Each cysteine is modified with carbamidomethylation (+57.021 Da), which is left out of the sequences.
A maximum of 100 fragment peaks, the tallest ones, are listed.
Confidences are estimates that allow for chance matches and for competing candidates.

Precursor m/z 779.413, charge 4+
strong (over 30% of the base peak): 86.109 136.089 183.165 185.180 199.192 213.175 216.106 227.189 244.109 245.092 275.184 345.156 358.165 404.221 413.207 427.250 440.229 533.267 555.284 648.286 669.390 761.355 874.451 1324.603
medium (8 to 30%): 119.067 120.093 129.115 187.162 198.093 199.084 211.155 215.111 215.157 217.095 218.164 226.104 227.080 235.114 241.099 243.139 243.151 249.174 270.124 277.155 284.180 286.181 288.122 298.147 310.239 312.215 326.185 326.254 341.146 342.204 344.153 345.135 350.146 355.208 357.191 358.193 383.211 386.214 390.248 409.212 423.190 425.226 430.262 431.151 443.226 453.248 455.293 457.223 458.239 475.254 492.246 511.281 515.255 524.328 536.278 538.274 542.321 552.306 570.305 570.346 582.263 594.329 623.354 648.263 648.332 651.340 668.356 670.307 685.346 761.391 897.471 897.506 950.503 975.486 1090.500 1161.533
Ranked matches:
1. VLLEDVIDPITNEILLYADTLIDEEGAK: almost certain
Monoisotopic mass: 3113.6271 Da; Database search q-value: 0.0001; Protein match: Bifunctional DNA-directed RNA polymerase subunit beta-beta' (rpoBC, O25806); Residues: 2208-2235; Protein's organism: Helicobacter pylori
Marked peaks: y4 404.221 | y5 +E 533.267 | y6 +D 648.286 | y7 +I 761.355 | y8 +L 874.451 | y9 +T 975.486 | y10 +D 1090.500 | y11 +A 1161.533 | y12 +Y 1324.603 | b3 +VLL 326.254 | b4 +E 455.293 | b5 +D 570.305 | b6 +V 669.390 | b8 +ID 897.506 | y4-H2O 386.214 | y5-H2O 515.255 | b5-H2O 552.306 | a5 542.321

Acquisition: Conditions of this sample: organism: Helicobacter pylori. Cleaved with trypsin.